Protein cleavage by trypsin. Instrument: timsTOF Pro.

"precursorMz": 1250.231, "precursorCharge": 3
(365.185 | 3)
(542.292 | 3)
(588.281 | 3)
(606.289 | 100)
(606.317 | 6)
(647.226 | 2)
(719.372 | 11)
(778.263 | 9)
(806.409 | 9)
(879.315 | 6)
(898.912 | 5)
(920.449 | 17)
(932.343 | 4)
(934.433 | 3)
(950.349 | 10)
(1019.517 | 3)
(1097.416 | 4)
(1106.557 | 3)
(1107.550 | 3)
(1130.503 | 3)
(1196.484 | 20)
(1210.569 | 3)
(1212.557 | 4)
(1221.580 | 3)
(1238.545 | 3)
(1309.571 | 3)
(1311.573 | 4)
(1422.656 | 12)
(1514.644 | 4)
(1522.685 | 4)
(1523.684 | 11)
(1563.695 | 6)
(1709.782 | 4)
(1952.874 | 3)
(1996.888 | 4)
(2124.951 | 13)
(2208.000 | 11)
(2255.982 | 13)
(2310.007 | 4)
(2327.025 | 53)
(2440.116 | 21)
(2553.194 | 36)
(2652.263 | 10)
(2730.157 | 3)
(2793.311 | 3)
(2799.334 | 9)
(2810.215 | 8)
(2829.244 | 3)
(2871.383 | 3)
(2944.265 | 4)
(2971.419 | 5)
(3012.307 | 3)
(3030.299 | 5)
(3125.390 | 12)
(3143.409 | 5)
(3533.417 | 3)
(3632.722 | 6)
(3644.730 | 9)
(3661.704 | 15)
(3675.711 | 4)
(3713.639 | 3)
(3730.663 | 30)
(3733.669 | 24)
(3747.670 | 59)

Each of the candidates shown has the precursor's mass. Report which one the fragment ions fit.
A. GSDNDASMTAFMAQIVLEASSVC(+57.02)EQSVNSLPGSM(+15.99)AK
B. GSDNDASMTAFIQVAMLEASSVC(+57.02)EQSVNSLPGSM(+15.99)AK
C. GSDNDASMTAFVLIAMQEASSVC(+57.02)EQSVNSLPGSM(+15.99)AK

Answer C: GSDNDASMTAFVLIAMQEASSVC(+57.02)EQSVNSLPGSM(+15.99)AK. Matched ions (b and y): 25 for A, 25 for B and 33 for C.

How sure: firm
Annotation: 365.19: y3, 542.29: y6-CH4SO, 588.28: y6-H2O, 606.29: y6, 647.23: b7, 719.37: y7, 778.26: b8, 806.41: y8, 879.32: b9, 898.91: y17 2+, 920.45: y9, 932.34: b10-H2O, 934.43: y18 2+, 950.35: b10, 1019.52: y10, 1097.42: b11, 1106.56: y11, 1196.48: b12, 1309.57: b13, 1422.66: b14, 1523.68: y14, 1709.78: y16, 1952.87: b19, 1996.89: y19, 2124.95: y20, 2208.00: b22-H2O, 2255.98: y21, 2310.01: y22-NH3, 2327.03: y22, 2440.12: y23, 2553.19: y24, 2652.26: y25, 2730.16: b26, 2799.33: y26, 2829.24: b27, 2971.42: y28, 3012.31: b29-H2O, 3030.30: b29, 3125.39: b30-H2O, 3143.41: b30